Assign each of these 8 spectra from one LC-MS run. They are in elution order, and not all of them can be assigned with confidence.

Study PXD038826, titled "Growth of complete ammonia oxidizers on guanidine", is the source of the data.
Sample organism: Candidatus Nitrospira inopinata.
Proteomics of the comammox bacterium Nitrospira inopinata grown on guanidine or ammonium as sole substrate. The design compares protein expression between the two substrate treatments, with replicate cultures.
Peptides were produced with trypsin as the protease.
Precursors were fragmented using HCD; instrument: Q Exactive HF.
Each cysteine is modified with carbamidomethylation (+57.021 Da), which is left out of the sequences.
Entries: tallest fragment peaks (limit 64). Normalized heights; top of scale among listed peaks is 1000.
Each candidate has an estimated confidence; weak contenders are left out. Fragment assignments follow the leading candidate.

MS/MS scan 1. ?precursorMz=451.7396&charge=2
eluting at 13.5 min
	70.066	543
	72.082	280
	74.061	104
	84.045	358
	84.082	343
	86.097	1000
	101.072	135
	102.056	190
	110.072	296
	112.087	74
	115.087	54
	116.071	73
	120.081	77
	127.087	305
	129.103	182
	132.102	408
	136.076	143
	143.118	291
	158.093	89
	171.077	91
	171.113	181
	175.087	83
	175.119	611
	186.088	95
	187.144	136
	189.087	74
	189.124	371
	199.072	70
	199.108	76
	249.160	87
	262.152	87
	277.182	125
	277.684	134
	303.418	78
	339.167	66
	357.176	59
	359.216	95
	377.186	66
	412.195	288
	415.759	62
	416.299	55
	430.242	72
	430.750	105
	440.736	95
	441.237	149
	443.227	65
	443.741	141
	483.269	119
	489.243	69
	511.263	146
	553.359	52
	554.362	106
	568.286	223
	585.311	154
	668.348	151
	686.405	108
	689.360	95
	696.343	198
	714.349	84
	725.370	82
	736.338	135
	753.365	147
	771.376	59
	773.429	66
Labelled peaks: {"132.102": "y1 +L", "189.124": "y2 +G", "773.429": "y8", "714.349": "b7", "771.376": "b8 +G", "171.113": "y2-H2O", "357.176": "y4-NH3", "199.072": "b2-H2O", "412.195": "b4-H2O", "511.263": "b5-H2O", "568.286": "b6-H2O", "696.343": "b7-H2O", "753.365": "b8-H2O", "377.186": "b8-H2O^2", "102.056": "a1", "189.087": "a2", "443.227": "parent-NH3^2", "72.082": "imm(V)", "84.045": "imm(E-H2O)", "86.097": "imm(L/I)", "101.072": "imm(Q)", "112.087": "imm(R-NH3)"}
Interpretation: ESGRVGQGL
Conf.: 85%
Calculated monoisotopic mass: 901.4617 Da
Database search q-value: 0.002

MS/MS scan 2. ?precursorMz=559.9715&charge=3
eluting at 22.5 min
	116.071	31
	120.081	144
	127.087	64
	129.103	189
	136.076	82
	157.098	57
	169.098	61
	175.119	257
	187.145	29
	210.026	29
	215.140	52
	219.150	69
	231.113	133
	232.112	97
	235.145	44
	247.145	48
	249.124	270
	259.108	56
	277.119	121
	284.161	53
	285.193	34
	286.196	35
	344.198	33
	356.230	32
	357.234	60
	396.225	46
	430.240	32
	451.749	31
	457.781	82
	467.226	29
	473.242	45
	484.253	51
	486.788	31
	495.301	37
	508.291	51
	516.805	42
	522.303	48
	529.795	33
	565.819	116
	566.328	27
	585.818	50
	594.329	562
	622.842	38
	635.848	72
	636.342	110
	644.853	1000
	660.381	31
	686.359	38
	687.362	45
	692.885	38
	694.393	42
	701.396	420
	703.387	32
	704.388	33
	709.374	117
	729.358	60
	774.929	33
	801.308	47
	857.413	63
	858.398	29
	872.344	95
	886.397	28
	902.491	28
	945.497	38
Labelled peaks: {"175.119": "y1 +R", "457.781": "y8^2", "522.303": "y9^2 +E", "565.819": "y10^2 +S", "594.329": "y11^2 +G", "644.853": "y12^2 +T", "430.240": "y12^3", "701.396": "y13^2 +I", "774.929": "y14^2 +F", "277.119": "b2 +EF", "585.818": "y11-NH3^2", "635.848": "y12-H2O^2", "636.342": "y12-NH3^2", "692.885": "y13-NH3^2", "259.108": "b2-H2O", "473.242": "b4-H2O", "249.124": "a2", "187.145": "internal-IT-CO", "215.140": "internal-IT", "120.081": "imm(F)"}
Interpretation: EFITGSEAAKEAIRR
Conf.: 99%
Calculated monoisotopic mass: 1676.8846 Da
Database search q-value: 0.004

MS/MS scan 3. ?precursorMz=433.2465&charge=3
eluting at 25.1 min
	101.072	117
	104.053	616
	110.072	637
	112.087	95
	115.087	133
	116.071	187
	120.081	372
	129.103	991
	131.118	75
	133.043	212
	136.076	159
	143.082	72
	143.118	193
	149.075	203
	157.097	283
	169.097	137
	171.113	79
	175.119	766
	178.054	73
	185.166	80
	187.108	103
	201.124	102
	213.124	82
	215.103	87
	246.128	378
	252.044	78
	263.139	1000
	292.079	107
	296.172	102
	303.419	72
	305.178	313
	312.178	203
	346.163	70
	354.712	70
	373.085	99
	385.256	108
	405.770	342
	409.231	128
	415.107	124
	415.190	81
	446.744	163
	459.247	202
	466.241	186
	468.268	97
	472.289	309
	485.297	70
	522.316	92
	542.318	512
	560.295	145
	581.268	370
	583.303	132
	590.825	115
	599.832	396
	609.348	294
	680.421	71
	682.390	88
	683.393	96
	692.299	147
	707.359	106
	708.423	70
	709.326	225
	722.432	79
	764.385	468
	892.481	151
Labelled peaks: {"175.119": "y1 +R", "485.297": "y4 +GPR", "405.770": "y7^2 +ILV", "542.318": "y10^2 +GTD", "599.832": "y11^2 +D", "215.103": "b2 +VD", "468.268": "y4-NH3", "680.421": "y6-NH3", "590.825": "y11-H2O^2", "187.108": "a2", "112.087": "imm(R-NH3)"}
Interpretation: VDGTDILVGPRR
Conf.: 85%
Calculated monoisotopic mass: 1296.7150 Da
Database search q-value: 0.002

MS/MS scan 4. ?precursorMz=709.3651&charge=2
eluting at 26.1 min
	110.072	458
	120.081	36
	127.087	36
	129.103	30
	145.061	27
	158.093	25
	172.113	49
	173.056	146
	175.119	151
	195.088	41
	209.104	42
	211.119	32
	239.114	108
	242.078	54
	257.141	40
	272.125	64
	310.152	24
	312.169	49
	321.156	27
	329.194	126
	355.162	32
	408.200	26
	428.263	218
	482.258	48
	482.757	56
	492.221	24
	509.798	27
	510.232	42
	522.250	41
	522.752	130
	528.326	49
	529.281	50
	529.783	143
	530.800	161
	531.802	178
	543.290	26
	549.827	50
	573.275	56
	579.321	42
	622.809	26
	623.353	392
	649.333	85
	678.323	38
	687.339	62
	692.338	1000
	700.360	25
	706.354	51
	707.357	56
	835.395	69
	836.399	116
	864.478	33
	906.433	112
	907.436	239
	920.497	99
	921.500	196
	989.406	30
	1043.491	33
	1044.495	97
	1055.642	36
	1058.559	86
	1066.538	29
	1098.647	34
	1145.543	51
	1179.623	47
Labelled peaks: -
Interpretation: not identified

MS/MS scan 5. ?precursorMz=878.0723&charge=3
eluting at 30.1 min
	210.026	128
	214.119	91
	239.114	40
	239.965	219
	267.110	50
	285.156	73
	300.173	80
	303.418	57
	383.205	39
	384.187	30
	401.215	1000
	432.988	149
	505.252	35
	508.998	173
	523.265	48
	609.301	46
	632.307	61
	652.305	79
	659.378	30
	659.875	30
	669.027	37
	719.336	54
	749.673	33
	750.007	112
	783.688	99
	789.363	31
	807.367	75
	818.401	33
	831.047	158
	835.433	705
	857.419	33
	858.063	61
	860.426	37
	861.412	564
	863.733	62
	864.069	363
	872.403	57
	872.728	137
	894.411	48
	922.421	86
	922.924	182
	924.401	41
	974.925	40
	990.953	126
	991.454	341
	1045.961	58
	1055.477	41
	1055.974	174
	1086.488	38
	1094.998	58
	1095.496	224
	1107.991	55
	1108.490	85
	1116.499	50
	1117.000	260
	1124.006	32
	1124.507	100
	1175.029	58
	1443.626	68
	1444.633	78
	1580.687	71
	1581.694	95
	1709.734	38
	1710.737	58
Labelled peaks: -
Interpretation: unassigned

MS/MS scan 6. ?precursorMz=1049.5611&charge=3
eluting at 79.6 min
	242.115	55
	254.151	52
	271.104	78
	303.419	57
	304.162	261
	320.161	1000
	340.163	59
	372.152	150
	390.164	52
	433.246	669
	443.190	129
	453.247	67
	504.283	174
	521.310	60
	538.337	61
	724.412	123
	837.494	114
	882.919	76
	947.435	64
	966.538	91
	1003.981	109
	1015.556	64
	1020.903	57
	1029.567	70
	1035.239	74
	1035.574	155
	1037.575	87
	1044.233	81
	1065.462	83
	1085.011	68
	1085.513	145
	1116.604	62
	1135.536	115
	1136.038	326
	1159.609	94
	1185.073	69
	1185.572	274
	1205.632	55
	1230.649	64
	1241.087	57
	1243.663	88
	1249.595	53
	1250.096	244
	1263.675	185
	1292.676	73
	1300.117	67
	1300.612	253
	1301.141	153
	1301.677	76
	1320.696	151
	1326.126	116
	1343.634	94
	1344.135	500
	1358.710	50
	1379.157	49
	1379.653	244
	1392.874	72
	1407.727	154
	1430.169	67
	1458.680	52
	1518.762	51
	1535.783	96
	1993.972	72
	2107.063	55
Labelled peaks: -
Interpretation: not identified

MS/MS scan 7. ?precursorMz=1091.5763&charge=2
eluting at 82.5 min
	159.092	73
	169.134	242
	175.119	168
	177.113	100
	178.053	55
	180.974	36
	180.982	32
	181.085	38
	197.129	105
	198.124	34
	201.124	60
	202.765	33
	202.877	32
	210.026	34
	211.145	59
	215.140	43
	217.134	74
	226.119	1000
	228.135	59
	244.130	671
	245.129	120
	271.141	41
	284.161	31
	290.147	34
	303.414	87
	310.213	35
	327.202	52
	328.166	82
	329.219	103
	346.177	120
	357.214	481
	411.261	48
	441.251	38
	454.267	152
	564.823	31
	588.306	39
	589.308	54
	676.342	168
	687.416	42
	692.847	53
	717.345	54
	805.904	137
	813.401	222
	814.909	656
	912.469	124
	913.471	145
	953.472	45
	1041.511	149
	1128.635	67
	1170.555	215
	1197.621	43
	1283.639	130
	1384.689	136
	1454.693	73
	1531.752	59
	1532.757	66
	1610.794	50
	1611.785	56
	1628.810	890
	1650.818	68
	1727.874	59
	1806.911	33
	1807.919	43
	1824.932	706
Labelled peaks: -
Interpretation: unknown

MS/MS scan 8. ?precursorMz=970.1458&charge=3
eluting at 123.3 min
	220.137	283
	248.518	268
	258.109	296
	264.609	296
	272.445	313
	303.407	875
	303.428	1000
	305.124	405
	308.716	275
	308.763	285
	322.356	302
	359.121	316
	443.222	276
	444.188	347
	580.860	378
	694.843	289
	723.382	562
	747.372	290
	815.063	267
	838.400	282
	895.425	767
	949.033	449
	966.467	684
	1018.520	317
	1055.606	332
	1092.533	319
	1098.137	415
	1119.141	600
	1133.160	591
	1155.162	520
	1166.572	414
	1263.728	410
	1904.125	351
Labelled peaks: -
Interpretation: unknown